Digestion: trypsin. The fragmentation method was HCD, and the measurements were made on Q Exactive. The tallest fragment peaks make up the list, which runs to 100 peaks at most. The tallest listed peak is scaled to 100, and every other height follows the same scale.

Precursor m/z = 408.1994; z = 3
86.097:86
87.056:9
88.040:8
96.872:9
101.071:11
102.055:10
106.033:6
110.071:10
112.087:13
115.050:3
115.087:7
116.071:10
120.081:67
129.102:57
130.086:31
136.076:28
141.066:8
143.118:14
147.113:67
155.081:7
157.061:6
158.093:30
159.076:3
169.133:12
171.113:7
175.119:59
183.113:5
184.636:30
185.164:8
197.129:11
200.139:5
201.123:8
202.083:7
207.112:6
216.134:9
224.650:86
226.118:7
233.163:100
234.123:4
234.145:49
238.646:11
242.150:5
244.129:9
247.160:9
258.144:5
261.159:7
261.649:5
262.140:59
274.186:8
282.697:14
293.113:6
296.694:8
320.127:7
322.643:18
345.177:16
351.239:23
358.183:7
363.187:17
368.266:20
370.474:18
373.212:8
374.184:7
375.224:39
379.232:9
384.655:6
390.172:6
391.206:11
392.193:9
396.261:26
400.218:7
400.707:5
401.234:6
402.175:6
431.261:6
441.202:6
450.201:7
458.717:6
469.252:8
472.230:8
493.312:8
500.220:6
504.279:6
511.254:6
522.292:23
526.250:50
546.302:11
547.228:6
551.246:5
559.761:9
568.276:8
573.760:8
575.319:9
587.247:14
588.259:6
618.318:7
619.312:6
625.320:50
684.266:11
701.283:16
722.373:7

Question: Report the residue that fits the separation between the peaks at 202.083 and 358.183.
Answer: The spacing comes out at 156.100. That corresponds to arginine (R), residue mass 156.101.

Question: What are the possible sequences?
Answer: SNRNDNFIDK, secure

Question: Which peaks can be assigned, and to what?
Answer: 147.11 = y(1); 262.14 = y(2); 375.22 = y(3); 522.29 = y(4); 261.65 = y(4)^2; 511.25 = y(8)^2; 568.28 = y(9)^2; 202.08 = b(2); 358.18 = b(3); 472.23 = b(4); 587.25 = b(5); 129.10 = y(1)-H2O; 130.09 = y(1)-NH3; 244.13 = y(2)-H2O; 504.28 = y(4)-H2O; 618.32 = y(5)-H2O; 619.31 = y(5)-NH3; 559.76 = y(9)-NH3^2; 684.27 = b(6)-NH3; 500.22 = internal NRND; 86.10 = imm L/I; 87.06 = imm N; 88.04 = imm D; 112.09 = imm R-NH3; 120.08 = imm F